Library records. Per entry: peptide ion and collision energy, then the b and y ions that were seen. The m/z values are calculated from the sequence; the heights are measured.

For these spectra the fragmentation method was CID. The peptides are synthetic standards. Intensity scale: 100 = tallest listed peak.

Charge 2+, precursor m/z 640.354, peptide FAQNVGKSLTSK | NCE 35
219.113 <4.61%> = b2
234.145 <6.82%> = y2
332.205 <0.16%> = y6(2+)
335.193 <10.99%> = y3
347.171 <7.67%> = b3
360.716 <0.31%> = y7(2+)
373.203 <0.80%> = b7(2+)
410.250 <0.55%> = y8(2+)
448.277 <5.71%> = y4
461.214 <10.11%> = b4
467.272 <3.15%> = y9(2+)
473.261 <0.82%> = b9(2+)
531.301 <33.08%> = y10(2+)
535.309 <27.37%> = y5
560.283 <27.37%> = b5
566.820 <33.86%> = y11(2+)
567.301 <33.86%> = b11(2+)
617.304 <4.53%> = b6
663.404 <8.50%> = y6
720.425 <100.00%> = y7
745.399 <2.91%> = b7
819.493 <22.78%> = y8
832.431 <3.82%> = b8
933.536 <38.21%> = y9
945.515 <10.15%> = b9
1046.563 <9.63%> = b10
1061.595 <7.26%> = y10
1132.632 <0.93%> = y11
1133.595 <6.10%> = b11

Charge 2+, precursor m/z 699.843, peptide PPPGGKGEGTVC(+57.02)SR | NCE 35
195.113 <0.02%> = b2
262.151 <0.32%> = y2
292.166 <0.04%> = b3
296.166 <0.06%> = b7(2+)
349.187 <0.25%> = b4
389.198 <0.06%> = b9(2+)
406.208 <0.55%> = b5
422.182 <1.48%> = y3
433.195 <0.04%> = y8(2+)
489.256 <0.09%> = b11(2+)
497.243 <0.52%> = y9(2+)
521.250 <0.89%> = y4
534.303 <2.98%> = b6
554.264 <2.95%> = y11(2+)
569.271 <0.47%> = b12(2+)
591.325 <0.20%> = b7
602.791 <45.46%> = y12(2+)
612.788 <0.30%> = b13(2+)
622.298 <0.54%> = y5
651.317 <100.00%> = y13(2+)
679.319 <6.78%> = y6
720.367 <1.97%> = b8
777.389 <0.08%> = b9
808.362 <1.51%> = y7
865.383 <10.60%> = y8
878.437 <0.31%> = b10
977.505 <0.47%> = b11
993.478 <1.09%> = y9
1050.500 <1.04%> = y10
1107.521 <1.50%> = y11
1137.536 <0.17%> = b12
1204.574 <16.89%> = y12
1224.568 <0.49%> = b13
1301.627 <0.99%> = y13

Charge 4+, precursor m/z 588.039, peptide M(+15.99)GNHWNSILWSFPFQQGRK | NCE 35
205.064 <1.21%> = b2
206.122 <0.33%> = y5(3+)
255.145 <0.77%> = y6(3+)
287.496 <0.76%> = y7(3+)
303.214 <1.01%> = y2
319.107 <0.80%> = b3
321.626 <0.82%> = b5(2+)
336.519 <0.66%> = y8(3+)
360.235 <2.55%> = y3
378.648 <2.83%> = b6(2+)
382.214 <1.00%> = y6(2+)
422.164 <10.05%> = b7(2+)
427.556 <10.87%> = y10(3+)
430.741 <4.46%> = y7(2+)
456.166 <13.13%> = b4
465.251 <26.03%> = y11(3+)
478.706 <7.10%> = b8(2+)
488.294 <10.97%> = y4
504.275 <13.06%> = y8(2+)
535.248 <24.84%> = b9(2+)
547.791 <32.81%> = y9(2+)
616.353 <2.35%> = y5
628.287 <6.16%> = b10(2+)
631.997 <7.93%> = y15(3+)
640.830 <50.34%> = y10(2+)
671.803 <3.31%> = b11(2+)
697.372 <100.00%> = y11(2+)
734.705 <7.16%> = y18(3+)
735.015 <7.16%> = b18(3+)
745.338 <8.70%> = b12(2+)
753.914 <6.65%> = y12(2+)
756.288 <5.58%> = b6
763.421 <5.89%> = y6
793.864 <3.42%> = b13(2+)
797.430 <5.51%> = y13(2+)
843.320 <6.20%> = b7
854.452 <2.39%> = y14(2+)
860.474 <1.53%> = y7
867.398 <0.92%> = b14(2+)
931.428 <4.67%> = b15(2+)
947.492 <1.32%> = y15(2+)
956.404 <10.47%> = b8
1007.542 <0.56%> = y8
1023.968 <0.33%> = b17(2+)
1069.488 <2.99%> = b9
1073.042 <0.05%> = y17(2+)
1094.574 <0.18%> = y9

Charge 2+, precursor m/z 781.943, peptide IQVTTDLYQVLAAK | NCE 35
242.150 <17.30%> = b2
289.187 <19.32%> = y3
341.218 <16.63%> = b3
396.734 <1.70%> = y7(2+)
402.271 <14.72%> = y4
442.266 <11.15%> = b4
453.276 <11.17%> = y8(2+)
501.340 <14.11%> = y5
510.790 <2.76%> = y9(2+)
543.314 <12.89%> = b5
561.314 <4.28%> = y10(2+)
629.398 <12.50%> = y6
658.341 <10.77%> = b6
661.372 <22.60%> = y12(2+)
725.401 <29.49%> = y13(2+)
771.425 <22.14%> = b7
792.461 <35.25%> = y7
905.545 <25.93%> = y8
934.488 <11.08%> = b8
1020.572 <43.97%> = y9
1062.547 <30.52%> = b9
1121.620 <38.70%> = y10
1161.615 <14.47%> = b10
1222.668 <74.02%> = y11
1274.699 <27.17%> = b11
1321.736 <100.00%> = y12
1345.736 <7.19%> = b12
1416.773 <9.00%> = b13

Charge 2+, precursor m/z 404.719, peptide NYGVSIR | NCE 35
175.119 <1.96%> = y1
237.655 <0.08%> = y4(2+)
266.166 <0.31%> = y5(2+)
278.114 <49.37%> = b2
288.203 <2.15%> = y2
335.135 <8.91%> = b3
347.698 <9.60%> = y6(2+)
375.235 <26.34%> = y3
434.203 <16.21%> = b4
474.303 <6.32%> = y4
521.235 <1.24%> = b5
531.325 <100.00%> = y5
634.320 <0.78%> = b6
694.388 <1.89%> = y6

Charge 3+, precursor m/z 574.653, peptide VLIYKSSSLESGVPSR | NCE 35
175.119 <0.47%> = y1
180.106 <0.69%> = y3(2+)
213.160 <12.05%> = b2
258.150 <5.33%> = y5(2+)
262.151 <0.41%> = y2
301.666 <2.74%> = y6(2+)
309.205 <0.52%> = b5(2+)
326.244 <5.07%> = b3
359.204 <41.43%> = y3
366.188 <2.41%> = y7(2+)
396.237 <0.50%> = b7(2+)
422.730 <0.79%> = y8(2+)
439.753 <1.16%> = b8(2+)
458.272 <9.28%> = y4
466.246 <1.86%> = y9(2+)
489.307 <3.26%> = b4
496.295 <4.66%> = b9(2+)
515.294 <20.31%> = y5
553.278 <15.58%> = y11(2+)
560.816 <25.56%> = b10(2+)
602.326 <22.41%> = y6
604.332 <11.09%> = b11(2+)
617.325 <4.64%> = y12(2+)
617.402 <4.64%> = b5
632.843 <10.42%> = b12(2+)
682.377 <44.09%> = b13(2+)
698.857 <22.50%> = y13(2+)
704.434 <1.31%> = b6
730.903 <1.18%> = b14(2+)
731.368 <8.28%> = y7
755.399 <100.00%> = y14(2+)
774.419 <2.24%> = b15(2+)
791.466 <2.12%> = b7
811.941 <3.03%> = y15(2+)
844.452 <0.23%> = y8
878.498 <2.50%> = b8
931.484 <0.22%> = y9
991.582 <4.41%> = b9
1018.516 <0.05%> = y10
1105.548 <0.09%> = y11
1120.625 <2.69%> = b10
1264.678 <1.48%> = b12
1363.747 <0.56%> = b13

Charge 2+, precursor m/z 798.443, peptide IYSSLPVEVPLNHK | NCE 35
277.155 <1.39%> = b2
284.172 <0.51%> = y2
364.187 <1.19%> = b3
398.215 <1.04%> = y3
418.735 <0.17%> = y7(2+)
451.219 <3.65%> = b4
468.269 <0.41%> = y8(2+)
511.299 <1.41%> = y4
516.795 <7.03%> = y9(2+)
564.303 <12.34%> = b5
573.338 <1.96%> = y10(2+)
608.352 <27.86%> = y5
616.854 <1.79%> = y11(2+)
660.370 <12.15%> = y12(2+)
661.356 <2.33%> = b6
707.420 <7.39%> = y6
725.390 <1.18%> = b13(2+)
741.901 <1.95%> = y13(2+)
760.424 <1.07%> = b7
836.462 <5.08%> = y7
889.467 <1.51%> = b8
935.531 <2.31%> = y8
988.535 <3.44%> = b9
1032.584 <100.00%> = y9
1085.588 <0.24%> = b10
1145.668 <2.62%> = y10
1198.672 <0.55%> = b11
1232.700 <1.49%> = y11
1312.715 <0.81%> = b12
1319.732 <2.53%> = y12
1449.774 <1.06%> = b13
1482.795 <0.07%> = y13

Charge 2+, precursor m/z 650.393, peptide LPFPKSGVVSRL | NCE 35
211.144 <6.14%> = b2
288.203 <0.98%> = y2
358.213 <12.36%> = b3
359.216 <4.59%> = y7(2+)
364.211 <0.10%> = b7(2+)
375.235 <3.52%> = y3
423.264 <19.13%> = y8(2+)
455.265 <1.85%> = b4
463.279 <7.50%> = b9(2+)
471.790 <54.15%> = y9(2+)
474.303 <6.27%> = y4
545.324 <81.30%> = y10(2+)
573.372 <3.91%> = y5
583.360 <7.18%> = b5
593.851 <98.29%> = y11(2+)
630.393 <16.80%> = y6
670.392 <1.32%> = b6
717.425 <33.35%> = y7
727.414 <1.11%> = b7
826.482 <3.86%> = b8
845.520 <9.45%> = y8
925.551 <4.26%> = b9
942.573 <100.00%> = y9
1012.583 <0.85%> = b10
1089.641 <17.88%> = y10
1168.684 <0.33%> = b11
1186.694 <1.53%> = y11

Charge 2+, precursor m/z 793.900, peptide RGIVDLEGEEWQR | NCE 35
303.178 <1.12%> = y2
327.214 <1.48%> = b3
392.222 <0.24%> = b7(2+)
420.732 <0.08%> = b8(2+)
426.282 <5.25%> = b4
467.207 <0.10%> = y7(2+)
485.254 <0.19%> = b9(2+)
489.257 <21.35%> = y3
541.309 <79.25%> = b5
581.262 <0.20%> = y9(2+)
618.299 <19.97%> = y4
654.393 <5.04%> = b6
687.338 <0.02%> = y11(2+)
706.844 <0.73%> = b12(2+)
715.849 <0.41%> = y12(2+)
747.342 <1.84%> = y5
783.436 <21.29%> = b7
804.363 <27.17%> = y6
840.457 <3.39%> = b8
933.406 <5.89%> = y7
969.500 <22.75%> = b9
1046.490 <100.00%> = y8
1098.543 <34.06%> = b10
1161.517 <7.12%> = y9
1260.585 <2.21%> = y10
1284.622 <8.23%> = b11
1373.670 <2.07%> = y11
1412.680 <11.24%> = b12
1430.691 <9.52%> = y12

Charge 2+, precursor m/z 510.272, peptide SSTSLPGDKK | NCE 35
147.113 <3.99%> = y1
175.071 <19.30%> = b2
275.208 <34.45%> = y2
276.119 <19.47%> = b3
329.200 <1.83%> = y6(2+)
363.151 <5.01%> = b4
372.716 <7.38%> = y7(2+)
390.235 <3.21%> = y3
423.240 <36.99%> = y8(2+)
447.256 <8.43%> = y4
466.756 <23.43%> = y9(2+)
476.235 <19.69%> = b5
544.309 <100.00%> = y5
573.288 <2.56%> = b6
630.309 <3.37%> = b7
657.393 <18.54%> = y6
744.425 <50.05%> = y7
745.336 <45.43%> = b8
845.473 <28.91%> = y8
873.431 <5.57%> = b9
932.505 <1.70%> = y9

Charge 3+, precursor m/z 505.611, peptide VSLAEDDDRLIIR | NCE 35
175.119 <0.23%> = y1
187.108 <6.30%> = b2
201.147 <0.20%> = y3(2+)
288.203 <0.32%> = y2
300.192 <1.49%> = b3
335.740 <1.02%> = y5(2+)
371.229 <2.06%> = b4
393.253 <10.37%> = y6(2+)
401.287 <0.57%> = y3
450.767 <1.38%> = y7(2+)
500.271 <0.29%> = b5
501.230 <0.01%> = b9(2+)
508.280 <0.11%> = y8(2+)
514.371 <0.36%> = y4
557.772 <0.44%> = b10(2+)
572.801 <14.16%> = y9(2+)
608.320 <51.37%> = y10(2+)
614.314 <0.20%> = b11(2+)
615.298 <0.27%> = b6
664.862 <100.00%> = y11(2+)
670.472 <0.44%> = y5
670.856 <0.44%> = b12(2+)
708.378 <42.68%> = y12(2+)
730.325 <2.22%> = b7
785.499 <0.12%> = y6
845.352 <0.14%> = b8
1001.453 <0.07%> = b9
1114.537 <0.08%> = b10

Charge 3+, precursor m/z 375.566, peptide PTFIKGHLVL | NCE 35
132.102 <18.69%> = y1
199.108 <7.58%> = b2
231.170 <8.63%> = y2
241.160 <0.05%> = y4(2+)
269.671 <0.06%> = y5(2+)
294.181 <0.28%> = b5(2+)
322.692 <100.00%> = b6(2+)
344.254 <0.89%> = y3
346.176 <3.32%> = b3
390.261 <0.95%> = y7(2+)
391.221 <15.95%> = b7(2+)
447.763 <61.38%> = b8(2+)
459.260 <3.42%> = b4
463.795 <8.91%> = y8(2+)
497.298 <98.78%> = b9(2+)
514.319 <11.51%> = y9(2+)
538.335 <1.47%> = y5
587.355 <0.36%> = b5
644.377 <0.09%> = b6
666.430 <0.56%> = y6
779.514 <0.58%> = y7
781.436 <0.52%> = b7
894.520 <0.36%> = b8

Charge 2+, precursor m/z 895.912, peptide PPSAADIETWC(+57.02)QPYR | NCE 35
282.145 <4.76%> = b3
338.182 <1.46%> = y2
353.182 <10.29%> = b4
424.219 <18.80%> = b5
435.235 <28.56%> = y3
505.729 <0.33%> = y7(2+)
539.246 <70.17%> = b6
563.294 <13.12%> = y4
570.251 <0.67%> = y8(2+)
652.330 <11.88%> = b7
684.306 <4.68%> = y10(2+)
719.825 <0.44%> = y11(2+)
723.324 <41.36%> = y5
755.343 <1.73%> = y12(2+)
781.373 <25.51%> = b8
798.859 <1.82%> = y13(2+)
847.386 <57.52%> = y14(2+)
882.420 <5.33%> = b9
909.404 <37.84%> = y6
1010.451 <72.41%> = y7
1068.500 <5.33%> = b10
1139.494 <85.55%> = y8
1228.530 <2.75%> = b11
1252.578 <100.00%> = y9
1356.589 <10.19%> = b12
1367.605 <43.68%> = y10
1438.642 <19.95%> = y11
1453.642 <0.37%> = b13
1509.679 <12.61%> = y12
1596.711 <19.23%> = y13
1616.705 <3.44%> = b14
1693.764 <7.61%> = y14